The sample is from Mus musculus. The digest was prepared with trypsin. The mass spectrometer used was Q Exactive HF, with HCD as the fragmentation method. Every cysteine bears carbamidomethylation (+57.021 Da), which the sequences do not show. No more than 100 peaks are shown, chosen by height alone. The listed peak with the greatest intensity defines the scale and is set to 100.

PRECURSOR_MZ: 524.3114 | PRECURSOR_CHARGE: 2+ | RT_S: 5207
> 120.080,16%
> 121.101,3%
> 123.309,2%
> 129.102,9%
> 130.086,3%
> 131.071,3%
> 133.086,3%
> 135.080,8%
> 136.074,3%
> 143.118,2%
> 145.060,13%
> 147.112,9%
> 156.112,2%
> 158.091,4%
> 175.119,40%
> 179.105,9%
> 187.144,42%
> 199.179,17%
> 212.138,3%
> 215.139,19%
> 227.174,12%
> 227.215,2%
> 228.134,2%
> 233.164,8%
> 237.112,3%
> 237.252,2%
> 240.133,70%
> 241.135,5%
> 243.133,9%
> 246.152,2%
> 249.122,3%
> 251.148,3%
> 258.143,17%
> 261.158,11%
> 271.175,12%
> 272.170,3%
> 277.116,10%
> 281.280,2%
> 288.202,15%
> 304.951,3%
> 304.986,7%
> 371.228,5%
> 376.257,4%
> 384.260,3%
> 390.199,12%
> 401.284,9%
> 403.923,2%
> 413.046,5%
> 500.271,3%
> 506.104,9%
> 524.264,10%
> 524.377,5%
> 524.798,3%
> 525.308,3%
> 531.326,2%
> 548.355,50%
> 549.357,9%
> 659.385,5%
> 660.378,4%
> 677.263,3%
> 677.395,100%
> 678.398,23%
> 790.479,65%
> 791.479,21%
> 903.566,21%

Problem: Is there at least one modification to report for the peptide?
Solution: Modified: yes (carbamylation on the N-terminus).

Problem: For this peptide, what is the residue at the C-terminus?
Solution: R, that is, arginine.

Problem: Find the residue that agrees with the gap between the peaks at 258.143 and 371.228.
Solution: The separation is 113.085, consistent with leucine or isoleucine (L/I) at residue mass 113.084.

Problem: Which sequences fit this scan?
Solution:
1. (carb)-TLIEFLLR (90%)

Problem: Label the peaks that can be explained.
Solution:
imm F 120.080
b1+ 145.060
y1-NH3+ 158.091
y1+ 175.119
internal LI-CO 199.179
internal IE-CO 215.139
internal LI 227.174
internal FL-CO 233.164
b2-H2O+ 240.133
b2-H2O+ isotope 241.135
internal IE 243.133
internal EF-CO 249.122
b2+ 258.143
internal FL 261.158
y2-NH3+ 271.175
internal EF 277.116
y2+ 288.202
b3+ 371.228
y3-NH3+ 384.260
internal IEF 390.199
y3+ 401.284
b4+ 500.271
y4-NH3+ 531.326
y4+ 548.355
y4+ isotope 549.357
y5-H2O+ 659.385
y5-NH3+ 660.378
y5+ 677.395
y5+ isotope 678.398
y6+ 790.479
y6+ isotope 791.479
y7+ 903.566

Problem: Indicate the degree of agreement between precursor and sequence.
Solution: Against the calculated m/z of 524.3135, the error is -4.0 ppm.